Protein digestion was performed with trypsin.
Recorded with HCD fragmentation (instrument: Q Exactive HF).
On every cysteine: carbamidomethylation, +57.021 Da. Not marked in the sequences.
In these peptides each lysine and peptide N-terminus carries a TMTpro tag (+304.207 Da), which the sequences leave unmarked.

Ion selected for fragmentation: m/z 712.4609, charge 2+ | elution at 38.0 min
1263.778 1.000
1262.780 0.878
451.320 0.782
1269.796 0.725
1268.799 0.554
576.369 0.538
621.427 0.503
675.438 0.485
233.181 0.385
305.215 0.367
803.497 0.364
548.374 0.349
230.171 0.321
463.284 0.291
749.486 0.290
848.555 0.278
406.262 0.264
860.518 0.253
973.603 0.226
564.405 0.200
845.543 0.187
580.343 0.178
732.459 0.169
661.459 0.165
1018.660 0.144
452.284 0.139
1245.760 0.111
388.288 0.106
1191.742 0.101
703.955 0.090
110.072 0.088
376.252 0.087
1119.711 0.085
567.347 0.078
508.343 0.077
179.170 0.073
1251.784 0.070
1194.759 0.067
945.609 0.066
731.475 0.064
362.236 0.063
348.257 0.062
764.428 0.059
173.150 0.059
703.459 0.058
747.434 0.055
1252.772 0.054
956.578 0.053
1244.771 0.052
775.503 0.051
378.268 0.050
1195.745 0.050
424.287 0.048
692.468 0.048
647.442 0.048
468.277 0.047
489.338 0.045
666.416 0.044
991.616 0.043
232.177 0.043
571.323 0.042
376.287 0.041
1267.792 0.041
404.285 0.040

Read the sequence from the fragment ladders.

Precursor (2+) at m/z 712.4609: neutral mass 1422.907 Da.

Start at 19.018 (water plus a proton) and follow the y series from the C-terminus:
y1 451.320: +432.302 = K(+304.21)
y2 564.405: +113.085 = L/I
y3 621.427: +57.022 = G
y4 749.486: +128.059 = Q
y5 848.555: +99.069 = V
y7 1018.660: +170.105 = a gap that fits A + V, or G + L/I (order open)
Last y ion to whole peptide (MH+): 405.25 = T with the terminal +304.21

The b-ion series, read from the N-terminus, with a start of 1.007 (one proton):
b1 406.262: +405.255 = T with the terminal +304.21
b2 463.284: +57.022 = G
b3 576.369: +113.085 = L/I
b4 675.438: +99.069 = V
b5 803.497: +128.059 = Q
b6 860.518: +57.021 = G
b7 973.603: +113.085 = L/I
What is left from the last b ion to MH+ less water: 432.30 = K(+304.21)

matched_peptide = TGIVQGLK; calculated_mass = 1422.906 Da. The ladders do not distinguish L from I.

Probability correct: 0.99
Marked peaks:
| m/z | ion |
|---|---|
| 451.320 | y1 |
| 576.369 | b3 |
| 621.427 | y3 |
| 675.438 | b4 |
| 305.215 | cleaved tag |
| 803.497 | b5 |
| 548.374 | a3 |
| 463.284 | b2 |
| 749.486 | y4 |
| 848.555 | y5 |
| 406.262 | b1 |
| 860.518 | b6 |
| 973.603 | b7 |
| 564.405 | y2 |
| 732.459 | y4-NH3 |
| 1018.660 | y7 |
| 703.955 | p-NH3^2 |
| 945.609 | a7 |
| 731.475 | y4-H2O |
| 703.459 | p-H2O^2 |
| 956.578 | b7-NH3 |
| 775.503 | a5 |
| 378.268 | a1 |
| 647.442 | a4 |